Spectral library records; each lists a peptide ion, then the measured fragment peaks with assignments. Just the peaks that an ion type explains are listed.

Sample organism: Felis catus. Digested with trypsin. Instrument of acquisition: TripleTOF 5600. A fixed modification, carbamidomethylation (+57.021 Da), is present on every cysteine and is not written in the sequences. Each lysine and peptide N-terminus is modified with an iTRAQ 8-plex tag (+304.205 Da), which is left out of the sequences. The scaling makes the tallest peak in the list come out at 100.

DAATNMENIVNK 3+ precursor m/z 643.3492
216.098 10 int TN
375.132 13 int NME
420.240 66 b1
451.315 48 y1
491.272 53 b2
547.346 8 y2-H2O
548.336 9 y2-NH3
562.317 42 b3
565.358 64 y2
645.351 25 b4-H2O
647.411 8 y3-NH3
663.357 19 b4
664.424 42 y3
759.389 19 b5-H2O
777.409 100 b5
777.519 8 y4
908.437 19 b6
1037.483 24 b7
1134.509 12 b8-NH3
1151.524 35 b8
Assignment confidence: high, 99%